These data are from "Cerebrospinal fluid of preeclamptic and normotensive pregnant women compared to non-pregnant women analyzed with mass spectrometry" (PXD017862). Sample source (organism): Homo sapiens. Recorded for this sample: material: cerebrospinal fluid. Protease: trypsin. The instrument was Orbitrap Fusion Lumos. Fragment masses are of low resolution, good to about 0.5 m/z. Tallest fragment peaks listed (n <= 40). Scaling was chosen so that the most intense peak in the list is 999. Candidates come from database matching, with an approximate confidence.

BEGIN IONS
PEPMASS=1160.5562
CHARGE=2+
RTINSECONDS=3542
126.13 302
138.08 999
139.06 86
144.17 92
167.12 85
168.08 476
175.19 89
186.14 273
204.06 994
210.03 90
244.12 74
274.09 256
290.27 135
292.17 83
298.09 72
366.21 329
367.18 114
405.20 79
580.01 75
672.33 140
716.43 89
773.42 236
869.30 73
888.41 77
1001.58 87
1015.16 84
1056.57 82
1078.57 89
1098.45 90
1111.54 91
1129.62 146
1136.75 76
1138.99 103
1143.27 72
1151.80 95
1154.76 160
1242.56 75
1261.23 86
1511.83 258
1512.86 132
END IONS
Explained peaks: {"y1": 175.19, "y2": 290.27, "y3": 405.20, "y6": 672.33, "y7": 773.42, "y9": 1001.58, "b10": 1078.57, "y10-H2O": 1111.54, "y10": 1129.62, "precursor-H2O^2": 1151.80, "y11": 1242.56, "y14": 1511.83, "y14 M+1": 1512.86}
Best hit: FTLSC(cam)AEPATLQLDTPVADDR
Confidence: confident
Close rivals: none close
Modified residues: carbamidomethylation on C5
Chemical formula: C99H158N26O36S
Backbone bonds with an ion: 9 of 20
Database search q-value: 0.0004
From protein: Neurexin-2 (NRXN2, Q9P2S2)
Position in protein: 91-111
Organism: Homo sapiens
Measured neutral mass: 2319.098 Da
Residues the ladder does not order: F1-E7, P8-T10, L13-D14, P16-A18